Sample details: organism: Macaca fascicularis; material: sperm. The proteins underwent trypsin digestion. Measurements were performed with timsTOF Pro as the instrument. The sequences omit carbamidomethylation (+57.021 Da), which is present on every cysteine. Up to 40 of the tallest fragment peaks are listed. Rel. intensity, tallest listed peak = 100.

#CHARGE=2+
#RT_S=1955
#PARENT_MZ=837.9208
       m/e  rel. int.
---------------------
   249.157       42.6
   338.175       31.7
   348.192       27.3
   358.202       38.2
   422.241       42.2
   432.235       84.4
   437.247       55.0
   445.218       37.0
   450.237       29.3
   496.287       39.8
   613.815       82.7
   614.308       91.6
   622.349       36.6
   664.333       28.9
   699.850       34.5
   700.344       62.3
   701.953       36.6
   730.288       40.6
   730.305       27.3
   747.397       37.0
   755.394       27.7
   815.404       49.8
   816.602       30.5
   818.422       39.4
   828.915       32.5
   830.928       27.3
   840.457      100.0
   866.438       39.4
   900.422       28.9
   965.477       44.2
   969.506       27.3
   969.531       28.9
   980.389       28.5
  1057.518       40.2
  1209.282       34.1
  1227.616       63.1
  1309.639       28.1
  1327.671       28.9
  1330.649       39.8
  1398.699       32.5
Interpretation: YLATPCTLHSVIDGK
Certainty: probable, 90%
Other possibilities: none found
Mass error: -10.5 ppm
Cleavages seen: 6 of 14
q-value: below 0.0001
Fragment annotation: a2 249.157, b3 348.192, int. LHSV 437.247, y11 2+ 613.815, y12 2+ 664.333, y13 2+ 699.850, y14-H2O 2+ 747.397, y7 755.394, parent-H2O 2+ 828.915, y9 969.531, b9 1057.518, y12-H2O 1309.639, y12 1327.671, y13 1398.699